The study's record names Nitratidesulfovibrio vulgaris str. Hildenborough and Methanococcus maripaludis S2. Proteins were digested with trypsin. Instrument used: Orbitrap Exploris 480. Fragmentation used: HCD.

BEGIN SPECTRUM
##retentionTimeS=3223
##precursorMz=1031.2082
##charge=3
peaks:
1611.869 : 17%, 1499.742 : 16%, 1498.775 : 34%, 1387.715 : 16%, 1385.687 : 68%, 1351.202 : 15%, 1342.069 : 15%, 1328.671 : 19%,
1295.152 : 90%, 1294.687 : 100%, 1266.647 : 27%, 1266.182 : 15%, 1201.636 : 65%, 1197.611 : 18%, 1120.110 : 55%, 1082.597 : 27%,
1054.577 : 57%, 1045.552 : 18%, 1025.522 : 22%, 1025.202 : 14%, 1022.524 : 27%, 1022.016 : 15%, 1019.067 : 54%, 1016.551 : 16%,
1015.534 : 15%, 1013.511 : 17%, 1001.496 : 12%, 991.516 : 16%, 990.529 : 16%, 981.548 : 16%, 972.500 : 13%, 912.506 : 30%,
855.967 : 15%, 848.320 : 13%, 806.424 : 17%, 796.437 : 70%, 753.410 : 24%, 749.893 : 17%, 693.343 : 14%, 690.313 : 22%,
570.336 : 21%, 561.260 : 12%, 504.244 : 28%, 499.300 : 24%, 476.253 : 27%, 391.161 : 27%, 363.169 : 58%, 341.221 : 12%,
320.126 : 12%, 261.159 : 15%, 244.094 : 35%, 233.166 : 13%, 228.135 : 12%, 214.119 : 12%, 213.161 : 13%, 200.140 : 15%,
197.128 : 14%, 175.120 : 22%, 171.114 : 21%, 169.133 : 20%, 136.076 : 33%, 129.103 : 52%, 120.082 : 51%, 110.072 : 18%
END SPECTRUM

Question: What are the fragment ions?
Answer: 175.12 -> y1, 499.30 -> y5, 570.34 -> y6, 796.44 -> y8, 981.55 -> y10, 1082.60 -> y11, 1197.61 -> y12, 1328.67 -> y13, 1385.69 -> y14, 693.34 -> y14++, 1498.78 -> y15, 749.89 -> y15++, 1611.87 -> y16, 806.42 -> y16++, 855.97 -> y17++, 912.51 -> y18++, 1019.07 -> y21++, 1054.58 -> y22++, 1120.11 -> y23++, 1201.64 -> y24++, 1294.69 -> y26++, 1351.20 -> y27++, 244.09 -> b3, 391.16 -> b4, 504.24 -> b5, 561.26 -> b6, 690.31 -> b7, 363.17 -> a4, 476.25 -> a5, 1025.20 -> parent-H2O+++, 1025.52 -> parent-NH3+++, 169.13 -> int PV-CO, 171.11 -> int LG, 197.13 -> int PV, 213.16 -> int VI, 214.12 -> int GGV, 228.14 -> int VAG, 233.17 -> int FL-CO, 261.16 -> int FL, 320.13 -> int GDF, 120.08 -> imm(F), 136.08 -> imm(Y)

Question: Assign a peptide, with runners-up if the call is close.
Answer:
- AGDFLGEYMAGGVIVLLGMDTGKPEAPVAGR: highly likely, 90%

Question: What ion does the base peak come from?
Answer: That's y26++ at m/z 1294.687, in other words the last 26 residues (GEYMAGGVIVLLGMDTGKPEAPVAGR), charge 2+.